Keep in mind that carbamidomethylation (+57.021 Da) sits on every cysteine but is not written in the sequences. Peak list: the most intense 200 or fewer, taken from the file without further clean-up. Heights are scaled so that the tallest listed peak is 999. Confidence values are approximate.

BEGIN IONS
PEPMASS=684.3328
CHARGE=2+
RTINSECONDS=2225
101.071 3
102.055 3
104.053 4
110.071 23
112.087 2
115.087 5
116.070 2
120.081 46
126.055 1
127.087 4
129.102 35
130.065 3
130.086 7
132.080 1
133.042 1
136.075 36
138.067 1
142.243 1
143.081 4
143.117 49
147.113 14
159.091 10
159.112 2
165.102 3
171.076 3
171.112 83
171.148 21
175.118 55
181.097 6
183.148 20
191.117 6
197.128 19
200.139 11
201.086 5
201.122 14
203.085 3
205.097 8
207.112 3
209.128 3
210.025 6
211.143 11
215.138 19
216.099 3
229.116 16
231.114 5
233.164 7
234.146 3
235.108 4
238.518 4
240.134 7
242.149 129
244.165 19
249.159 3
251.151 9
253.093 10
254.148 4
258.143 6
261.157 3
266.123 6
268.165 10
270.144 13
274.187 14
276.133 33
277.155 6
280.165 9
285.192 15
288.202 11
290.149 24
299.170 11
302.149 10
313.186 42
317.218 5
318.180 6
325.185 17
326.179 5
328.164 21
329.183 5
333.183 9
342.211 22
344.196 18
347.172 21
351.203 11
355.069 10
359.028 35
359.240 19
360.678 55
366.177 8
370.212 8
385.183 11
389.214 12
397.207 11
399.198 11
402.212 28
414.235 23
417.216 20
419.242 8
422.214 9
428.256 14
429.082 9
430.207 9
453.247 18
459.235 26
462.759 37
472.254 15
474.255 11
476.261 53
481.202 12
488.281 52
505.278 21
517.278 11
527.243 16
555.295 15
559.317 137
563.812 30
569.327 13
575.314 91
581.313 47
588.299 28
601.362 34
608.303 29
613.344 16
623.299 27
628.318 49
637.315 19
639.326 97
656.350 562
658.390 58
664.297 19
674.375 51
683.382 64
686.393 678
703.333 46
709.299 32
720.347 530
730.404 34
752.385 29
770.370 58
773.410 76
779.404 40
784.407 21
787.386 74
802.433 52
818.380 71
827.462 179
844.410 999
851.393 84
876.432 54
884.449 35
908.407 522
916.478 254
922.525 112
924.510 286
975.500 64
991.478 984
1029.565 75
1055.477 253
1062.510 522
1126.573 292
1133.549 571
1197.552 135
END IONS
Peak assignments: y(1) +R (175.118), y(3) +PF (419.242), y(4) +G (476.261), y(5) +M[+15.9949] (623.299), y(6) +P (720.347), y(6)²⁺ (360.678), y(7) +M (851.393), y(8) +G (908.407), y(9) +F (1055.477), y(11) +AA (1197.552), b(2) +AV (171.112), b(3) +A (242.149), b(4) +A (313.186), b(6) +FG (517.278), y(3)-NH3 (402.212), y(4)-NH3 (459.235), y(6)-CH4SO (656.350), y(7)-CH4SO (787.386), y(8)-CH4SO (844.410), y(9)-CH4SO (991.478), y(10)-CH4SO (1062.510), y(11)-CH4SO (1133.549), a(2) (143.117), a(4) (285.192), internal AFG (276.133), internal AAF (290.149), internal GPF (302.149), internal AAFG (347.172), internal VAAF (389.214), immonium M (104.053), immonium R-NH3 (112.087), immonium F (120.081)
Assignment: AVAAFGMPM[+15.9949]GPFR, very strong
Modified residues: oxidation on M9
Calculated mass: 1366.6526 Da
Mass error: -1.1 ppm
Explained intensity: 58%
Backbone bonds with an ion: 10 of 12
Protein: 3-hydroxyacyl-CoA dehydrogenase (PPAR00522_LOCUS4198, A0A7S0UTE4)
Residues whose order the peaks leave open: A1-V2, P11-F12

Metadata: Sampled organism(s): Polytomella sp. SAG 198.80. Sample conditions: strain: SAG 198.80; material: cells; medium: HBP medium with butyrate (1 gC/L); time: exponential growth phase. Proteins were digested with trypsin. Data acquired on Q Exactive HF.